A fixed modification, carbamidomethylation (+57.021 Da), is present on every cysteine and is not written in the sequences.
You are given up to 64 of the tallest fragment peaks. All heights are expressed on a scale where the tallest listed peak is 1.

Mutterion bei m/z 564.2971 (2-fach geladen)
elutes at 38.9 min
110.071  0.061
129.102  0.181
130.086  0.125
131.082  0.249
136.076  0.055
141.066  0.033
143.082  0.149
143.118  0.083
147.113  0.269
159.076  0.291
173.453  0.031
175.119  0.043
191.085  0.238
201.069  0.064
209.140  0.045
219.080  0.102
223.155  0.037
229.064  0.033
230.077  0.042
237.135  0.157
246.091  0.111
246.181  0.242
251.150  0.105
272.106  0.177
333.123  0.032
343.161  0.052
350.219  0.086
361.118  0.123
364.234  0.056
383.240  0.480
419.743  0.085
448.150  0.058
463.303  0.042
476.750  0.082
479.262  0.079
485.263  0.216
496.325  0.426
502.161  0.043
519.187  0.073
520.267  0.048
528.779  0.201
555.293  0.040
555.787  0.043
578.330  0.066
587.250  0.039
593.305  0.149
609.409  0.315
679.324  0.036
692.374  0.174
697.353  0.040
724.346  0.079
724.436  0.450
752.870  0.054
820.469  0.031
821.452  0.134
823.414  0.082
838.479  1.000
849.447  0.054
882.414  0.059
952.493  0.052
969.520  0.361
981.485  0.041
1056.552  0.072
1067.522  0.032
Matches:
1. ASMNDILHVK (prob. 0.99)
Mass error: -0.7 ppm; Share of listed intensity explained: 86%; Taxon: Sulfurospirillum multivorans; Measured neutral mass: 1126.580 Da; Residues the ladder does not order: none
Marked peaks: y7 at 838.479, y3 at 383.240, y6 at 724.436, y4 at 496.325, y8 at 969.520, y5 at 609.409, b2 at 159.076, y1 at 147.113, a2 at 131.082, y2 at 246.181, internal SM-CO at 191.085, y8^2+ at 485.263, y9^2+ at 528.779, y1-H2O at 129.102, b3-H2O at 272.106, internal HV at 237.135, y7-NH3 at 821.452, y1-NH3 at 130.086, internal MND at 361.118, internal MN at 246.091, internal LH at 251.150, internal SM at 219.080, internal LHV at 350.219, y7^2+ at 419.743, y8-NH3^2+ at 476.750, internal DILH at 479.262, b5 at 519.187, y9 at 1056.552, internal SM-H2O at 201.069, H immonium at 110.071, b8 at 882.414, internal SMND at 448.150, internal ILH at 364.234, internal NDI at 343.161, y8-NH3 at 952.493, y9-NH3^2+ at 520.267, internal HV-CO at 209.140, precursor-NH3^2+ at 555.787, b5-NH3 at 502.161, internal ND at 230.077, internal ILHV at 463.303, b9 at 981.485, precursor-H2O^2+ at 555.293, internal LH-CO at 223.155, b2-H2O at 141.066, internal SMN at 333.123, y7-H2O at 820.469

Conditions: The study's record names Sulfurospirillum multivorans and Sulfurospirillum cavolei NBRC 109482. Conditions of this sample: material: cells; extract: crude extract, short SDS gel cleanup. Proteins were cut into peptides with trypsin. Run on Orbitrap Fusion, fragmented with HCD.